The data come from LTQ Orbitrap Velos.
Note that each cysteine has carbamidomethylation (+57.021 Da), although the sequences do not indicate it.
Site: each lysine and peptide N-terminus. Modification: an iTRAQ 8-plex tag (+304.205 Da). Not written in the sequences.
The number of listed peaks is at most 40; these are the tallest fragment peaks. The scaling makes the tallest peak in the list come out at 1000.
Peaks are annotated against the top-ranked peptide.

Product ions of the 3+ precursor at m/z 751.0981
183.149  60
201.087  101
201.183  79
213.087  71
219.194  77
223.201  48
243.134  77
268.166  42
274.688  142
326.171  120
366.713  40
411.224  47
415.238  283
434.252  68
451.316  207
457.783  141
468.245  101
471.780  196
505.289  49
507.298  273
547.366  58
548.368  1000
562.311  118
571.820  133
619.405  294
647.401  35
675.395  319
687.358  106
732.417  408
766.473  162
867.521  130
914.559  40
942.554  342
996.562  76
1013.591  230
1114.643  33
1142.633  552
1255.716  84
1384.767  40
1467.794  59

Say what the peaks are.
[(451.316, "y1"), (548.368, "y2"), (274.688, "y2^2"), (619.405, "y3"), (766.473, "y4"), (867.521, "y5"), (996.562, "y6"), (434.252, "b1"), (505.289, "b2"), (562.311, "b3"), (675.395, "b4"), (732.417, "b5"), (942.554, "b7"), (1013.591, "b8"), (1142.633, "b9"), (1255.716, "b10"), (1384.767, "b11"), (1467.794, "b12-H2O"), (647.401, "a4"), (914.559, "a7"), (1114.643, "a9"), (201.087, "internal-AE"), (243.134, "internal-EL"), (268.166, "internal-IGP"), (411.224, "internal-PLAE")]

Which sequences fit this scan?
1. EAGIGPLAELETFAPK - confident